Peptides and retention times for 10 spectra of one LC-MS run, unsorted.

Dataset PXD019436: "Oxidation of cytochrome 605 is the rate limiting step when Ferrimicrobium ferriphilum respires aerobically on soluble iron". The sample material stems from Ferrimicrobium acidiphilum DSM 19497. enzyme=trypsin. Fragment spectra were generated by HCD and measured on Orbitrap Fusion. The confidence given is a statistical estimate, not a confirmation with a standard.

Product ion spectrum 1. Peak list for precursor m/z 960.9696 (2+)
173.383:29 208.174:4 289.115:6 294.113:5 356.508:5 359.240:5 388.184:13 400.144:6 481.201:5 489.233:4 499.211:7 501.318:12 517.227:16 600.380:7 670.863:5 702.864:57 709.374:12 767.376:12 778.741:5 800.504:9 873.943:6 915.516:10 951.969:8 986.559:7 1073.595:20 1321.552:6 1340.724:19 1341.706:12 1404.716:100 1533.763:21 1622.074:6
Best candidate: SSGGVEPSM(+15.99)SADSIVAAALR
Reliability: 0.99
Identified fragments:
173.383 29 ?
208.174 4 ?
289.115 6 b4
294.113 5 ?
356.508 5 ?
359.240 5 y3
388.184 13 b5
400.144 6 ?
481.201 5 ?
489.233 4 a6
499.211 7 b6-H2O
501.318 12 y5
517.227 16 b6
600.380 7 y6
670.863 5 y14-CH4SO++
702.864 57 y14++
709.374 12 ?
767.376 12 y15++
778.741 5 ?
800.504 9 y8
873.943 6 y18++
915.516 10 y9
951.969 8 parent-H2O++
986.559 7 y10
1073.595 20 y11
1321.552 6 b14
1340.724 19 y14-CH4SO
1341.706 12 ?
1404.716 100 y14
1533.763 21 y15
1622.074 6 ?
Recorded at 34.8 min

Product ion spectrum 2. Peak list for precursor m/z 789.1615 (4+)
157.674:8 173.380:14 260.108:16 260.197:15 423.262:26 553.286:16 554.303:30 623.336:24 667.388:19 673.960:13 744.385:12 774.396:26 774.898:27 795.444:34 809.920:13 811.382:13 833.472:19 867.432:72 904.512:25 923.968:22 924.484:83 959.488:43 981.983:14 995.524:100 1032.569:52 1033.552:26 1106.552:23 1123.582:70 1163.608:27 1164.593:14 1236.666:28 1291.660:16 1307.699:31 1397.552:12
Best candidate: ILMHQPLAQMQGQAADIAIQAEQIMYLK
Reliability: 0.99
Identified fragments:
157.674 8 ?
173.380 14 ?
260.108 16 internal QM
260.197 15 y2
423.262 26 y3
553.286 16 y9-H2O++
554.303 30 y4
623.336 24 b5
667.388 19 y5
673.960 13 ?
744.385 12 ?
774.396 26 b14++
774.898 27 b14++ isotope
795.444 34 y6
809.920 13 b15++
811.382 13 ?
833.472 19 b7
867.432 72 b16++
904.512 25 b8
923.968 22 b17++
924.484 83 y7
959.488 43 b18++
981.983 14 ?
995.524 100 y8
1032.569 52 b9
1033.552 26 ?
1106.552 23 y9-NH3
1123.582 70 y9
1163.608 27 b10
1164.593 14 ?
1236.666 28 y10
1291.660 16 b11
1307.699 31 y11
1397.552 12 ?
Recorded at 46.4 min

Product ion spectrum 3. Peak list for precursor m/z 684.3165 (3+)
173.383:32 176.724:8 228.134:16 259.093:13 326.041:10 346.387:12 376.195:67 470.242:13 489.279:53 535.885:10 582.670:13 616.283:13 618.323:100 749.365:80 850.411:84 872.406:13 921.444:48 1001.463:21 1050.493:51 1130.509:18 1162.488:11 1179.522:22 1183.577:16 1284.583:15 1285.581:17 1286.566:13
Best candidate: INSATEQQEEATMEISNR
Reliability: 0.99
Identified fragments:
173.383 32 ?
176.724 8 ?
228.134 16 b2
259.093 13 internal EE
326.041 10 ?
346.387 12 ?
376.195 67 y3
470.242 13 ?
489.279 53 y4
535.885 10 ?
582.670 13 ?
616.283 13 b6
618.323 100 y5
749.365 80 y6
850.411 84 y7
872.406 13 b8
921.444 48 y8
1001.463 21 b9
1050.493 51 y9
1130.509 18 b10
1162.488 11 y10-NH3
1179.522 22 y10
1183.577 16 ?
1284.583 15 b12-H2O
1285.581 17 b12-H2O isotope
1286.566 13 ?
Recorded at 28.1 min

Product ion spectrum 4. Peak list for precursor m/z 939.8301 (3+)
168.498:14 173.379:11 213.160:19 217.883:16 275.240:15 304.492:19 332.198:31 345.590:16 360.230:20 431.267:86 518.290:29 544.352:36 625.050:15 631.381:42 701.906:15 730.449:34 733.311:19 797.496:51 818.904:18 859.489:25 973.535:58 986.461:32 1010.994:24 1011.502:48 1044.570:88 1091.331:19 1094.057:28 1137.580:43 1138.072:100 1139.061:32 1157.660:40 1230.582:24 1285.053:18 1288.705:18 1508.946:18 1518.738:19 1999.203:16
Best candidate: VIFALPGVPYELDDMLANEVLTELR
Reliability: 0.99
Identified fragments:
168.498 14 ?
173.379 11 ?
213.160 19 b2
217.883 16 ?
275.240 15 ?
304.492 19 ?
332.198 31 internal IFA
345.590 16 ?
360.230 20 b3
431.267 86 b4
518.290 29 y4
544.352 36 b5
625.050 15 ?
631.381 42 y5
701.906 15 ?
730.449 34 y6
733.311 19 internal PYELDD
797.496 51 b8
818.904 18 ?
859.489 25 y7
973.535 58 y8
986.461 32 ?
1010.994 24 y17++
1011.502 48 y17++ isotope
1044.570 88 y9
1091.331 19 ?
1094.057 28 ?
1137.580 43 y20++
1138.072 100 y20++ isotope
1139.061 32 ?
1157.660 40 y10
1230.582 24 ?
1285.053 18 ?
1288.705 18 y11
1508.946 18 ?
1518.738 19 y13
1999.203 16 ?
Recorded at 60.5 min

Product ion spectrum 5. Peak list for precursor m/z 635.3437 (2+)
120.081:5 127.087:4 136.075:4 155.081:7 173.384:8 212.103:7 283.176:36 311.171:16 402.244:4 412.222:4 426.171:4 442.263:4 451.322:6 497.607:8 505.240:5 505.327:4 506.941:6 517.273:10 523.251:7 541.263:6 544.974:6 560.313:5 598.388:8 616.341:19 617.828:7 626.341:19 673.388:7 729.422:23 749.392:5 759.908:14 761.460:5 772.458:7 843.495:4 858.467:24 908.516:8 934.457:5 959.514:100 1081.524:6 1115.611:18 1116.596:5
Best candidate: GPGVTELVDNLR
Reliability: 0.99
Identified fragments:
120.081 5 ?
127.087 4 a2
136.075 4 ?
155.081 7 b2
173.384 8 ?
212.103 7 b3
283.176 36 a4
311.171 16 b4
402.244 4 y3
412.222 4 b5
426.171 4 ?
442.263 4 ?
451.322 6 ?
497.607 8 ?
505.240 5 ?
505.327 4 ?
506.941 6 ?
517.273 10 y4
523.251 7 b6-H2O
541.263 6 b6
544.974 6 ?
560.313 5 ?
598.388 8 ?
616.341 19 y5
617.828 7 ?
626.341 19 parent-H2O++
673.388 7 ?
729.422 23 y6
749.392 5 ?
759.908 14 ?
761.460 5 ?
772.458 7 ?
843.495 4 ?
858.467 24 y7
908.516 8 ?
934.457 5 ?
959.514 100 y8
1081.524 6 ?
1115.611 18 y10
1116.596 5 ?
Recorded at 33.4 min

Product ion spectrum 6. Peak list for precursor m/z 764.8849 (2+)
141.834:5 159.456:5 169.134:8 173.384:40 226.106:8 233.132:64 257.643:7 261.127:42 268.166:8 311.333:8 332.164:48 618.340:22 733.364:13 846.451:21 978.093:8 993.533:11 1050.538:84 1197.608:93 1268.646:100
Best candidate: M(+15.99)IAFGFLDSWLGR
Reliability: 0.99
Identified fragments:
141.834 5 ?
159.456 5 ?
169.134 8 ?
173.384 40 ?
226.106 8 ?
233.132 64 a2
257.643 7 ?
261.127 42 b2
268.166 8 b3-CH4SO
311.333 8 ?
332.164 48 b3
618.340 22 y5
733.364 13 y6
846.451 21 y7
978.093 8 ?
993.533 11 ?
1050.538 84 y9
1197.608 93 y10
1268.646 100 y11
Recorded at 48.4 min

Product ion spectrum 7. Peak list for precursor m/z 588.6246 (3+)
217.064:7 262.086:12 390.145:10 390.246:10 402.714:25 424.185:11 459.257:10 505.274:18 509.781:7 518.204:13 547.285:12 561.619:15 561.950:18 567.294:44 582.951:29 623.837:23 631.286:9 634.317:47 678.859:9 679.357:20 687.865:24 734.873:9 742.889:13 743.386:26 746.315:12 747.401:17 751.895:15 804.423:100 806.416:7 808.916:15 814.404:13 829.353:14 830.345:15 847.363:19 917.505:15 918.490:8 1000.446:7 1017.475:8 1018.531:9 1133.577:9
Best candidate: M(+15.99)NQQLDTLGIEDSKR
Reliability: 0.99
Identified fragments:
217.064 7 ?
262.086 12 b2
390.145 10 b3
390.246 10 y3
402.714 25 y7++
424.185 11 ?
459.257 10 y8++
505.274 18 y4
509.781 7 y9++
518.204 13 b4
547.285 12 ?
561.619 15 ?
561.950 18 ?
567.294 44 y10++
582.951 29 parent-NH3+++
623.837 23 y11++
631.286 9 b5
634.317 47 y5
678.859 9 y12-H2O++
679.357 20 y12-NH3++
687.865 24 y12++
734.873 9 ?
742.889 13 y13-H2O++
743.386 26 y13-NH3++
746.315 12 b6
747.401 17 y6
751.895 15 y13++
804.423 100 y7
806.416 7 ?
808.916 15 y14++
814.404 13 ?
829.353 14 b7-H2O
830.345 15 ?
847.363 19 b7
917.505 15 y8
918.490 8 ?
1000.446 7 b9-NH3
1017.475 8 b9
1018.531 9 ?
1133.577 9 y10
Recorded at 25.8 min

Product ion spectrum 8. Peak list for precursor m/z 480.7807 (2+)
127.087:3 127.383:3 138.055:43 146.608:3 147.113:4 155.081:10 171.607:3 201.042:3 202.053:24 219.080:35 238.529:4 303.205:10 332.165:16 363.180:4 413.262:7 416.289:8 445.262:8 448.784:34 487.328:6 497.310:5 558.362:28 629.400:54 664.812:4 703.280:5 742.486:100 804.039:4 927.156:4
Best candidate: AM(+15.99)LAAALGVK
Reliability: 0.99
Identified fragments:
127.087 3 ?
127.383 3 ?
138.055 43 ?
146.608 3 ?
147.113 4 y1
155.081 10 b2-CH4SO
171.607 3 ?
201.042 3 ?
202.053 24 ?
219.080 35 b2
238.529 4 ?
303.205 10 y3
332.165 16 b3
363.180 4 ?
413.262 7 y9-CH4SO++
416.289 8 y4
445.262 8 y9++
448.784 34 parent-CH4SO++
487.328 6 y5
497.310 5 ?
558.362 28 y6
629.400 54 y7
664.812 4 ?
703.280 5 ?
742.486 100 y8
804.039 4 ?
927.156 4 ?
Recorded at 33.5 min

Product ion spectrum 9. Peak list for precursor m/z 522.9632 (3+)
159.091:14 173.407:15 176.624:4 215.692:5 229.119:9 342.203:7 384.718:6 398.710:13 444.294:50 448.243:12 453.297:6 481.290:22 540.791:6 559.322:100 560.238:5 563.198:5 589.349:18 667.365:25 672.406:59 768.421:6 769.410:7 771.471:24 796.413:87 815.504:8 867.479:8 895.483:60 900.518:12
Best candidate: RPQVWEVLDGVIR
Reliability: 0.99
Identified fragments:
159.091 14 imm. W
173.407 15 ?
176.624 4 ?
215.692 5 ?
229.119 9 internal EV
342.203 7 internal EVL
384.718 6 ?
398.710 13 b6++
444.294 50 y4
448.243 12 b7++
453.297 6 a4
481.290 22 b4
540.791 6 ?
559.322 100 y5
560.238 5 ?
563.198 5 ?
589.349 18 ?
667.365 25 b5
672.406 59 y6
768.421 6 a6
769.410 7 ?
771.471 24 y7
796.413 87 b6
815.504 8 ?
867.479 8 ?
895.483 60 b7
900.518 12 y8
Recorded at 43.4 min

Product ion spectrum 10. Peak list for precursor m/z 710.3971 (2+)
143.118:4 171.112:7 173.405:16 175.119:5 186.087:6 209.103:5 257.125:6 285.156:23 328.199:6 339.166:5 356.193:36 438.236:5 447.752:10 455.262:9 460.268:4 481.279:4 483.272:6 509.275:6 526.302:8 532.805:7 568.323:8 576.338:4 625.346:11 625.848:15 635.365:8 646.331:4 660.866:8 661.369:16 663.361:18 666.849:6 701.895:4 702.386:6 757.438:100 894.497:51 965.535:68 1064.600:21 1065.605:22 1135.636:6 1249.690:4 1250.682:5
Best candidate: VANAVAHPSIVWR
Reliability: 0.99
Identified fragments:
143.118 4 a2
171.112 7 b2
173.405 16 ?
175.119 5 y1
186.087 6 internal AN
209.103 5 internal AH
257.125 6 internal ANA
285.156 23 b3
328.199 6 a4
339.166 5 b4-NH3
356.193 36 b4
438.236 5 b5-NH3
447.752 10 y7++
455.262 9 b5
460.268 4 y3
481.279 4 ?
483.272 6 y8++
509.275 6 b6-NH3
526.302 8 b6
532.805 7 y9++
568.323 8 y10++
576.338 4 ?
625.346 11 y11++
625.848 15 y11++ isotope
635.365 8 a7
646.331 4 b7-NH3
660.866 8 y12++
661.369 16 ?
663.361 18 b7
666.849 6 ?
701.895 4 ?
702.386 6 ?
757.438 100 y6
894.497 51 y7
965.535 68 y8
1064.600 21 y9
1065.605 22 y9 isotope
1135.636 6 y10
1249.690 4 y11
1250.682 5 ?
Recorded at 63.9 min